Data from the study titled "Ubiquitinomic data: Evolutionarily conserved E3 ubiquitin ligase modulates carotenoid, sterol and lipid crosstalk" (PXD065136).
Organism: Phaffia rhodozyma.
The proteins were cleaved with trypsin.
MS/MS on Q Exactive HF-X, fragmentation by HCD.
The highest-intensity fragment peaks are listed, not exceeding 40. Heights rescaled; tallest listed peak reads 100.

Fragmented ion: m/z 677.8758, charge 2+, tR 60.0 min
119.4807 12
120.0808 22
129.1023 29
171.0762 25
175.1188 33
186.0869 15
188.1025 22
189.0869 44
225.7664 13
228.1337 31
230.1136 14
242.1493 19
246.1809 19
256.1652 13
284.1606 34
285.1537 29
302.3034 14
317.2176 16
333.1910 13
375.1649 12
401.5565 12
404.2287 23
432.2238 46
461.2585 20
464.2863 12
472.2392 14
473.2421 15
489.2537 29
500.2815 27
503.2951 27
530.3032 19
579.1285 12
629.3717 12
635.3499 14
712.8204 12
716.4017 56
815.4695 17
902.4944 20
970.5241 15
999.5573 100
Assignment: GAINPSVSVLQNR [99%]
Modified residues: none; Chemical formula: C57H99N19O19; Monoisotopic mass: 1353.7365 Da; Precursor error: +0.4 ppm; Matched intensity: 36%; Protein match: Uncharacterized protein (A0A0F7SF75); Protein positions: 109-121; Species: Phaffia rhodozyma; Order not shown by the fragments: G1-I3, L10-N12
Identified fragments:
119.4807 12 unassigned
120.0808 22 unassigned
129.1023 29 unassigned
171.0762 25 unassigned
175.1188 33 y1
186.0869 15 unassigned
188.1025 22 unassigned
189.0869 44 unassigned
225.7664 13 unassigned
228.1337 31 unassigned
230.1136 14 unassigned
242.1493 19 b3
246.1809 19 unassigned
256.1652 13 unassigned
284.1606 34 int. PSV
285.1537 29 unassigned
302.3034 14 unassigned
317.2176 16 unassigned
333.1910 13 unassigned
375.1649 12 unassigned
401.5565 12 unassigned
404.2287 23 unassigned
432.2238 46 unassigned
461.2585 20 unassigned
464.2863 12 unassigned
472.2392 14 unassigned
473.2421 15 unassigned
489.2537 29 unassigned
500.2815 27 y9 2+
503.2951 27 unassigned
530.3032 19 y4
579.1285 12 unassigned
629.3717 12 y5
635.3499 14 unassigned
712.8204 12 unassigned
716.4017 56 y6
815.4695 17 y7
902.4944 20 y8
970.5241 15 unassigned
999.5573 100 y9